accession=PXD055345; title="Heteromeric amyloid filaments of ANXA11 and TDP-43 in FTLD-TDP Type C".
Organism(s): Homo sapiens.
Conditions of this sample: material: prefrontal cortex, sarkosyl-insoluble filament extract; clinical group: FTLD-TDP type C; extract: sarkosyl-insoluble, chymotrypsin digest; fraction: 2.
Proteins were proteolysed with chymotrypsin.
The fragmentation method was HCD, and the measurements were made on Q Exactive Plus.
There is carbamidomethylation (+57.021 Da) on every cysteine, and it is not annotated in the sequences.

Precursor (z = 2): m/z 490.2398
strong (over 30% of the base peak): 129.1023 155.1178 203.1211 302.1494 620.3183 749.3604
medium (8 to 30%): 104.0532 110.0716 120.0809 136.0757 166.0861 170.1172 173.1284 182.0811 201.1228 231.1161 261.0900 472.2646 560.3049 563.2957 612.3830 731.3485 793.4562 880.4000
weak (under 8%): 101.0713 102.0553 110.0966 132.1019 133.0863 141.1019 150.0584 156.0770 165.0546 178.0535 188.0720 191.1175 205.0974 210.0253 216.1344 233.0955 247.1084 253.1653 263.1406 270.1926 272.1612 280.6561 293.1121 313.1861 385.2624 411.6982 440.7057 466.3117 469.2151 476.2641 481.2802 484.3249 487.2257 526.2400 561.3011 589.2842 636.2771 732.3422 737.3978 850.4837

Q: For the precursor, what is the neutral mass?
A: It comes to 978.465 Da, via (m/z − 1.00728) × 2.

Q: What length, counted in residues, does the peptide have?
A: 9 amino acid residues.

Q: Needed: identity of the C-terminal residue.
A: Leucine or isoleucine (L/I)

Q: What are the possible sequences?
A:
  VMEGSGRML - very high

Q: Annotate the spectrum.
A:
ion	m/z
y1	132.1019
y2	263.1406
y4	476.2641
y5	563.2957
y6	620.3183
y7	749.3604
y8	880.4000
y8^2	440.7057
b2	231.1161
y6-NH3^2	302.1494
y7-H2O	731.3485
a2	203.1211
int. ME-CO	233.0955
int. ME	261.0900
immonium E	102.0553
immonium M	104.0532

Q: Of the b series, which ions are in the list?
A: b2.

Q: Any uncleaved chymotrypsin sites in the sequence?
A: Count: 0.

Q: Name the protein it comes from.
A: Plasma membrane calcium-transporting ATPase 2 (ATP2B2, Q01814), residues 264 to 272.